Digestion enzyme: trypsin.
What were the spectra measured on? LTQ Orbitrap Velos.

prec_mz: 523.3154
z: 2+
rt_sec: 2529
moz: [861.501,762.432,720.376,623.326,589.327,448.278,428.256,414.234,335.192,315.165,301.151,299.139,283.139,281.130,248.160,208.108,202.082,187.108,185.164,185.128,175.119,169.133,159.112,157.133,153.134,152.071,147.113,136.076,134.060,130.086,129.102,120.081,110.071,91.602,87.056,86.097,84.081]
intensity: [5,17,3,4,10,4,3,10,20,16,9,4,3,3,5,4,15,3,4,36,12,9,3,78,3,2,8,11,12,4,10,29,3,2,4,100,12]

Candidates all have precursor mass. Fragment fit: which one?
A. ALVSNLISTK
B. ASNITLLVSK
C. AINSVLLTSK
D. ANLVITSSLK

Answer: A
Matches among the b and y ions: 7 for A, 1 for B, 5 for C and 1 for D.

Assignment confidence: 99%
Peaks accounted for: 147.113: y1 +K, 248.160: y2 +T, 335.192: y3 +S, 448.278: y4 +I, 762.432: y7 +SNL, 861.501: y8 +V, 185.128: b2 +AL, 129.102: y1-H2O, 130.086: y1-NH3, 157.133: a2, 159.112: VS-CO internal, 187.108: VS internal, 202.082: SN internal, 283.139: VSN-H2O internal, 301.151: VSN internal, 315.165: SNL internal, 414.234: LVSN internal, 84.081: imm(K-NH3), 86.097: imm(L/I), 87.056: imm(N)